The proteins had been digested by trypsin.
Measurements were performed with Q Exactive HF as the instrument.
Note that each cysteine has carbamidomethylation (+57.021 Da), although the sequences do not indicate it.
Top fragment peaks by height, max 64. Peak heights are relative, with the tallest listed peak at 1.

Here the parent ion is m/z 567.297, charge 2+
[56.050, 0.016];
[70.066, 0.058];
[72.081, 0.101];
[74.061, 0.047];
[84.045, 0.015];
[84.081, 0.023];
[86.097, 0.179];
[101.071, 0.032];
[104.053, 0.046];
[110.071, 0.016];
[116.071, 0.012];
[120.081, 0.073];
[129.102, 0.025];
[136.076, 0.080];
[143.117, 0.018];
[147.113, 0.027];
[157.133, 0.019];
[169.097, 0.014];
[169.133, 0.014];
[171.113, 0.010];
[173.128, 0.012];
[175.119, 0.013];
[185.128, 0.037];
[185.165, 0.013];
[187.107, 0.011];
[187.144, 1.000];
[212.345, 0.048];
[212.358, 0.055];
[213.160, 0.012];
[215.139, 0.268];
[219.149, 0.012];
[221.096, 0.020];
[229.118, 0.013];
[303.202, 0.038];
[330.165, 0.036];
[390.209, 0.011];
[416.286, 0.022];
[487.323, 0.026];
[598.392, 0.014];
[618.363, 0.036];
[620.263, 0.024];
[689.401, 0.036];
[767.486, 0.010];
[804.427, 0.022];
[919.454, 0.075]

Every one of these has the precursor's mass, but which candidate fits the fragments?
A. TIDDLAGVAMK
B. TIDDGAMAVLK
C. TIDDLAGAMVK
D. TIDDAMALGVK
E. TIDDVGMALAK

Choice D, TIDDAMALGVK.

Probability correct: 99%
Marked peaks: 147.113 [y1 +K] | 303.202 [y3 +GV] | 416.286 [y4 +L] | 487.323 [y5 +A] | 618.363 [y6 +M] | 689.401 [y7 +A] | 804.427 [y8 +D] | 919.454 [y9 +D] | 215.139 [b2 +TI] | 330.165 [b3 +D] | 129.102 [y1-H2O] | 74.061 [a1] | 187.144 [a2] | 143.117 [int LG-CO] | 157.133 [int AL-CO] | 171.113 [int LG] | 185.128 [int AL] | 229.118 [int ID] | 72.081 [immonium V] | 84.081 [immonium K-NH3] | 86.097 [immonium L/I] | 104.053 [immonium M]